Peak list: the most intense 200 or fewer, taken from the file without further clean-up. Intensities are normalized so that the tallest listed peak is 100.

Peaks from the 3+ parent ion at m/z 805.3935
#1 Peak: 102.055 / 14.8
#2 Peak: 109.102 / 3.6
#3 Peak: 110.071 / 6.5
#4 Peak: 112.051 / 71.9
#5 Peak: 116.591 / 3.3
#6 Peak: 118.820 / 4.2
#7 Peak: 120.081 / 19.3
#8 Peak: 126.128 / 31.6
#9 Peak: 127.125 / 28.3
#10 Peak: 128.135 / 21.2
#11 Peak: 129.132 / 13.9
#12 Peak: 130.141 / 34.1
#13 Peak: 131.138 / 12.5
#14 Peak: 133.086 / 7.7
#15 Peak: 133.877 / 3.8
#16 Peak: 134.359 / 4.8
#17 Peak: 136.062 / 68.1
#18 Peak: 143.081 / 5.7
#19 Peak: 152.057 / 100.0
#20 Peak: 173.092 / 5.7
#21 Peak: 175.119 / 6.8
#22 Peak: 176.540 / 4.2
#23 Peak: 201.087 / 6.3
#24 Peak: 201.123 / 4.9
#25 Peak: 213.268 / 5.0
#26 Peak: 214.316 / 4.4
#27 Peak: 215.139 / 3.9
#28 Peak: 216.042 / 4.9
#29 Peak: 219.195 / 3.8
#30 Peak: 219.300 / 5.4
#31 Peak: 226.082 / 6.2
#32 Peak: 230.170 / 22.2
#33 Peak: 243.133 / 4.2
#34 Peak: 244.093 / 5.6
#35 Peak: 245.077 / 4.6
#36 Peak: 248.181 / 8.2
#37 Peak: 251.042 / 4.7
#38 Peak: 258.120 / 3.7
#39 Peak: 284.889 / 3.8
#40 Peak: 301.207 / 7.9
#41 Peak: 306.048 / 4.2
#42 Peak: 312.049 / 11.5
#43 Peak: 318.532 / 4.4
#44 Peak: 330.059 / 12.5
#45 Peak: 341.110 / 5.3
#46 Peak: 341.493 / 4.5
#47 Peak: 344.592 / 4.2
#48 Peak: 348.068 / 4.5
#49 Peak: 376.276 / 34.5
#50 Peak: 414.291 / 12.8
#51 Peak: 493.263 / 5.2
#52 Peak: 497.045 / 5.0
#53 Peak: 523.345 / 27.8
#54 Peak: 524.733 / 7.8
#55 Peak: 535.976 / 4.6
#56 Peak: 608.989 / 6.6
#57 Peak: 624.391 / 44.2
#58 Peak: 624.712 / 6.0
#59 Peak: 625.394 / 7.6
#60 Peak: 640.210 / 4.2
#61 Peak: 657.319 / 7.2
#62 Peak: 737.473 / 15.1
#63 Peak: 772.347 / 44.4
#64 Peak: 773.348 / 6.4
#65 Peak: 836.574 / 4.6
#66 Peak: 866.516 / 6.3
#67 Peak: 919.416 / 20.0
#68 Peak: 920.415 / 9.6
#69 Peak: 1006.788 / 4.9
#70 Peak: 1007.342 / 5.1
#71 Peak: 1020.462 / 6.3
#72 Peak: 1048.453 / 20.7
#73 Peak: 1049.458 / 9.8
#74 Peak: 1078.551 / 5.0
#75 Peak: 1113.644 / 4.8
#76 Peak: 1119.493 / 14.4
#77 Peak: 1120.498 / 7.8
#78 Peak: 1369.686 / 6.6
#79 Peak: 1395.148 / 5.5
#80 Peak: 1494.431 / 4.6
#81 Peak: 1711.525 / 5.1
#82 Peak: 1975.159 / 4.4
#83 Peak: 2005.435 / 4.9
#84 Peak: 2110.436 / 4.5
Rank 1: (+229.16)-AIY(+79.97)DFEAAEDNELTFK(+229.16)
Conf.: very strong
Other possibilities: none close
Modifications: a TMT 6/10/11-plex tag on the N-terminus, phosphorylation on Y3 and a TMT 6/10/11-plex tag on K16
Molecular formula: C101[13C]8H163N20[15N]2O37P
Calculated monoisotopic mass: 2413.1496 Da
Precursor mass error: +3.7 ppm
Share of listed intensity explained: 50%
Protein's organism: Homo sapiens
Measured neutral mass: 2413.159 Da
Ion assignments:
772.347 → b4
624.391 → y3
376.276 → y1
130.141 → reporter ion
126.128 → reporter ion
127.125 → reporter ion
523.345 → y2
230.170 → whole tag
128.135 → reporter ion
1048.453 → b6
919.416 → b5
120.081 → Imm-F
737.473 → y4
102.055 → Imm-E
1119.493 → b7
129.132 → reporter ion
414.291 → b2
131.138 → reporter ion
1049.458 → b6 iso1
920.415 → b5 iso1
301.207 → b1
1120.498 → b7 iso1
625.394 → y3 iso1
657.319 → b3
773.348 → b4 iso1
1020.462 → a6
866.516 → y5
1078.551 → y7-NH3
216.042 → Imm-Y(ph)

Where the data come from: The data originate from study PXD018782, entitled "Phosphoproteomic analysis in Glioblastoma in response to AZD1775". Sample species: Homo sapiens. Recorded for this sample: strain: patient-derived xenograft line GBM22; material: glioblastoma xenograft tumour tissue; health: glioblastoma; method: TMT6plex labelling. Proteolytic enzyme: trypsin. These are HCD spectra.